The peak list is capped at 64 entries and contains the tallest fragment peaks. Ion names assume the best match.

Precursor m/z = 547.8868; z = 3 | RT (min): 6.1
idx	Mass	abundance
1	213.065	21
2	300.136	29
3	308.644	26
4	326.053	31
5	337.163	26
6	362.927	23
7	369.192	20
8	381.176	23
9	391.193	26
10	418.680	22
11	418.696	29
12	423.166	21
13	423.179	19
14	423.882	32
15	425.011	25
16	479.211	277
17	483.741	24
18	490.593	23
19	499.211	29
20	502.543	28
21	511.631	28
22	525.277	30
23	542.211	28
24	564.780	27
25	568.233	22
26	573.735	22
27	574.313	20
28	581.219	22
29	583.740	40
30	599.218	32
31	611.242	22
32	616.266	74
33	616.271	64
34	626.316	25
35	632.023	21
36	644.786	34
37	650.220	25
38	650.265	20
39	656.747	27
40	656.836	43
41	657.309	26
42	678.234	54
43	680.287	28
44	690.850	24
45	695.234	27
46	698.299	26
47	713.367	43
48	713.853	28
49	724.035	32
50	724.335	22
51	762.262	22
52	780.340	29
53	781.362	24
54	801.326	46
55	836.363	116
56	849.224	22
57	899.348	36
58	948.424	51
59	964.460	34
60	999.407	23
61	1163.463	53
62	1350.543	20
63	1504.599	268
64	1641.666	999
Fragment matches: 308.644 (y5(2+)); 418.680 (y7(2+)); 423.166 (b7-H2O(2+)); 479.211 (y4); 542.211 (prec-NH3(3+)); 616.266 (y5); 836.363 (y7); 964.460 (y8); 1163.463 (b9); 1504.599 (y12); 1641.666 (prec)
Best candidate: HGC(cam)C(cam)YKGYHGC(cam)SR (prob. 90%)
Modified residues: carbamidomethylation on C3, carbamidomethylation on C4 and carbamidomethylation on C11 | Calculated monoisotopic mass: 1640.6395 Da | Error: -0.6 ppm | Matched intensity: 56% | Bonds covered: 5 of 12 | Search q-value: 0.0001 | Measured neutral mass: 1640.639 Da

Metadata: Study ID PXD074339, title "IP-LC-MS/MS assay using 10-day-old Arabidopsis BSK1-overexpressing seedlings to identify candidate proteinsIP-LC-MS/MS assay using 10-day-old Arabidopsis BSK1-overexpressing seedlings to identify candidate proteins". Species of origin: Arabidopsis thaliana. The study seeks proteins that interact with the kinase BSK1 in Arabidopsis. Recorded for this sample: material: seedlings; time: 10 days; extract: anti-GFP immunoprecipitation. The proteins underwent trypsin digestion. Instrument = timsTOF Pro; fragmentation = CID.